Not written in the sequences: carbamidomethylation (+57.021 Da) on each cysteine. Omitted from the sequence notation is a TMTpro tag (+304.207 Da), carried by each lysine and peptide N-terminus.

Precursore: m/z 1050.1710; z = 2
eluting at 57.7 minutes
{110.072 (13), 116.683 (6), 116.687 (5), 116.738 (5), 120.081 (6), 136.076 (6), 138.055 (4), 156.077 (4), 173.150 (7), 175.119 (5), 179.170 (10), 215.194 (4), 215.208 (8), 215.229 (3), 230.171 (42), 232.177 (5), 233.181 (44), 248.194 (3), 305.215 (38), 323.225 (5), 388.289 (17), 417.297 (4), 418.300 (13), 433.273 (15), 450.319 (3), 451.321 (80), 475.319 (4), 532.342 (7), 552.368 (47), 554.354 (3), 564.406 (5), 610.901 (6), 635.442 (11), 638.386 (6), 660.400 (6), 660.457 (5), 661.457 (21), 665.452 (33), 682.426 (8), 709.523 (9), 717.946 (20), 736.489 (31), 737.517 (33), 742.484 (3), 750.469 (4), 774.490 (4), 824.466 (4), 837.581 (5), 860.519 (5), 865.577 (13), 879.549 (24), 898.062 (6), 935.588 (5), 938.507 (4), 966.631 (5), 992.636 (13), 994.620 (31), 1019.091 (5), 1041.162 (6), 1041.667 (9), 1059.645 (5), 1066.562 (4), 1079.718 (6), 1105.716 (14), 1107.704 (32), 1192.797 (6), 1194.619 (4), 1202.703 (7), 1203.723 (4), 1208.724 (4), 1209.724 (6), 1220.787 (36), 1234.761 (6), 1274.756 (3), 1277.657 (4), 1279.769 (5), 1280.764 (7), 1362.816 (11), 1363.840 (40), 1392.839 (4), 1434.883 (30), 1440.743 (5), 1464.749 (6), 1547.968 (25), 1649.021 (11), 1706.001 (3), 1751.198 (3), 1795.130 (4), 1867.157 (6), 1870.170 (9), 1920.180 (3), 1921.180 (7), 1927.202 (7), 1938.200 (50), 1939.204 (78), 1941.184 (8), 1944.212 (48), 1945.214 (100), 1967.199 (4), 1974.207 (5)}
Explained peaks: 451.32: y1, 552.37: y2, 665.45: y3, 736.49: y4, 879.55: y5, 992.64: y6, 1105.72: y7, 1234.76: y8, 1362.82: y9, 737.52: b1, 865.58: b2, 994.62: b3, 1107.70: b4, 1220.79: b5, 610.90: b5^2+, 1363.84: b6, 682.43: b6^2+, 1434.88: b7, 717.95: b7^2+, 1547.97: b8, 774.49: b8^2+, 1649.02: b9, 709.52: a1, 837.58: a2, 966.63: a3, 1192.80: a5, 1041.16: precursor-18^2+, 305.22: tag ion, 1041.67: precursor-18^2+ isotope
Interpretation: KQELLE(me)ALTK [fairly high, 90%]
Modified residues: methylation on E6
Elemental formula: C77[13C]21H170N16[15N]6O26
Precursor mass error: +4.3 ppm
Bonds covered: 9 of 9
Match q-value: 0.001
Protein match: X-ray repair cross-complementing protein 6 (XRCC6, P12956)
Residues: 596-605
Order not fixed by the main ion series: none

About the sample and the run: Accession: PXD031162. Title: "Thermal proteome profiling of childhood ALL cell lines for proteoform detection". Biological source: Homo sapiens. Conditions of this sample: material: cells; health: childhood B cell precursor acute lymphoblastic leukemia; extract: soluble protein after heat treatment; fraction: 55. Protease: trypsin. Data were collected with HCD fragmentation on Q Exactive HF.